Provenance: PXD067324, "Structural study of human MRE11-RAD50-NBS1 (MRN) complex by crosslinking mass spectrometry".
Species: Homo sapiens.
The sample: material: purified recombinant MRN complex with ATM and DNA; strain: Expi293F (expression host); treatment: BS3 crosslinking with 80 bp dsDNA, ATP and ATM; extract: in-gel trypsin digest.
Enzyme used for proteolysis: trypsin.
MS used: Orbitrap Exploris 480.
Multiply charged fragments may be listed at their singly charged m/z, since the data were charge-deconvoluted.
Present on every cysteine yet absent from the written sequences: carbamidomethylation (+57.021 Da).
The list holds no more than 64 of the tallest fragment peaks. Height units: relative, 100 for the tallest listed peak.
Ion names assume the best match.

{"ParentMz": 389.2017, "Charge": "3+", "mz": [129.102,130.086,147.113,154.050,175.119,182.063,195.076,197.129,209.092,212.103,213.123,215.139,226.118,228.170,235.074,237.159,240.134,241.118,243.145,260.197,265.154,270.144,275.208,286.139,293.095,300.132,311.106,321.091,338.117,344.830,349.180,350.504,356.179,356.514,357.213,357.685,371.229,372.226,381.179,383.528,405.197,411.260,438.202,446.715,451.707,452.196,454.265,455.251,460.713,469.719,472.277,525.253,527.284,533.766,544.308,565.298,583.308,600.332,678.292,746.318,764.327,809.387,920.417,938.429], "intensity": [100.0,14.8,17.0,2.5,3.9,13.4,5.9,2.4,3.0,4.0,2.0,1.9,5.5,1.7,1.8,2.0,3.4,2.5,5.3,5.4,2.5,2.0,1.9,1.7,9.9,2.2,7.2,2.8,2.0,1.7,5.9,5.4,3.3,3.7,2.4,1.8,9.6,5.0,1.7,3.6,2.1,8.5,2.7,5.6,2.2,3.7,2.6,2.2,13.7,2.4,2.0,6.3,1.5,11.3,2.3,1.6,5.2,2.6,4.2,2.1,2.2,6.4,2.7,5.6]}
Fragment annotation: 147.113 is y1, 260.197 is y2, 371.229 is y3, 809.387 is y6, 405.197 is y6 2+, 938.429 is y7, 469.719 is y7 2+, 533.766 is y8 2+, 356.179 is y8 3+, 228.170 is b2, 357.213 is b3, 129.102 is y1-H2O, 130.086 is y1-NH3, 454.265 is y4-CH4SO, 920.417 is y7-H2O, 460.713 is y7-H2O 2+, 525.253 is y8-NH3 2+, 383.528 is p-NH3 3+, 356.514 is y8 3+ isotope
First choice: VKEYQM(+15.99)E(-18.01)LK - 90%
Share of listed intensity explained: 57%
Organism: Homo sapiens
Neutral mass: 1164.583 Da